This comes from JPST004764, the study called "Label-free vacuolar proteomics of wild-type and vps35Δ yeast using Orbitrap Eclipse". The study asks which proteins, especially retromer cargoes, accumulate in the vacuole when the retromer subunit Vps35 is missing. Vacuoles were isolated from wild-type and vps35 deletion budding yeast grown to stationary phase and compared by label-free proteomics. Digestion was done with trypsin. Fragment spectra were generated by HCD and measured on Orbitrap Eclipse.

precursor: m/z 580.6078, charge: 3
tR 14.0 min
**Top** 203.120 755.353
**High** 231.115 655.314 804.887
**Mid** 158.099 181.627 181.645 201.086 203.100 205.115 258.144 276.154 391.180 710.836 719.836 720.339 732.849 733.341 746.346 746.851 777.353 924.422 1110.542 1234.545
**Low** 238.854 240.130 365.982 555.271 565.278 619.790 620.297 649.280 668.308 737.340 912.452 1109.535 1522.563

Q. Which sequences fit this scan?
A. MVAEAEK[Carbamidomethyl]FKEEDEK
Confidence: 0.90

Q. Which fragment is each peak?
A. y2 276.154, y3 391.180, y6 777.353, y7 924.422, y8 1109.535, y8^2 555.271, y9^2 619.790, y10^2 655.314, y11^2 719.836, y12^2 755.353, y13^2 804.887, b2 231.115, y2-H2O 258.144, y11-H2O^2 710.836, y12-H2O^2 746.346, y12-NH3^2 746.851, a2 203.120, AE internal 201.086, y9^2 M+1 620.297, y11^2 M+1 720.339, y8 M+1 1110.542

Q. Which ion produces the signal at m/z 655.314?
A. The ion at m/z 655.314 is y10^2, corresponding to the last 10 residues (AEKFKEEDEK), charge 2+.

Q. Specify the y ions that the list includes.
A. y2, y3, y6, y7, y8, y9, y10, y11, y12 and y13.

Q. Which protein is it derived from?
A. Heat shock protein SSA1 (SSA1, P10591), residues 515 to 528; it is shared, with other genes numbering 1.